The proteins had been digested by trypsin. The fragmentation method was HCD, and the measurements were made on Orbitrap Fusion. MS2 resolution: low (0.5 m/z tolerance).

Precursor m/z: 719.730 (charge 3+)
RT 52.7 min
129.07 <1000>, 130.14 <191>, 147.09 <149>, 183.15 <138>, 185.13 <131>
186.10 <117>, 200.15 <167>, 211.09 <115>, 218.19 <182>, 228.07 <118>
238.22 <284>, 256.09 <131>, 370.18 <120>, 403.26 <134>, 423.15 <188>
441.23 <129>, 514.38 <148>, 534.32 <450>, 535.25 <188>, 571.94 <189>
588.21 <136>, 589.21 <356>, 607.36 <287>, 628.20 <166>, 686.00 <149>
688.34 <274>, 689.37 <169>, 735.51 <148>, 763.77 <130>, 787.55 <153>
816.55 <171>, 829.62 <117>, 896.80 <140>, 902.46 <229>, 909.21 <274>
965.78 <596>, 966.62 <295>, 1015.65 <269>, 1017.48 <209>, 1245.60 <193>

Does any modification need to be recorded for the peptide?
No modifications to list.

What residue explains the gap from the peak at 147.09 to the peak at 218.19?
A gap of 71.10 fits alanine (A), residue mass 71.04.

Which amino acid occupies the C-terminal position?
K = lysine.

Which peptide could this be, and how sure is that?
KVIGELSGKDLDDVVNSGLAK
Confidence in the match: 99%

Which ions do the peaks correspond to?
m/z 129.07: y1-H2O
m/z 147.09: y1
m/z 200.15: a2 or y2-H2O
m/z 211.09: b2-NH3
m/z 218.19: y2
m/z 228.07: b2
m/z 238.22: y5 2+
m/z 370.18: y4-H2O
m/z 514.38: b10 2+
m/z 589.21: y6
m/z 628.20: b12 2+
m/z 686.00: b13 2+
m/z 688.34: y7
m/z 735.51: b14 2+
m/z 787.55: y8
m/z 902.46: y9
m/z 909.21: y18 2+
m/z 965.78: y19 2+
m/z 1017.48: y10
m/z 1245.60: y12

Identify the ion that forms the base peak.
m/z 129.07 is assigned as y1-H2O, that is, the last residue (K), charge 1+ after loss of water.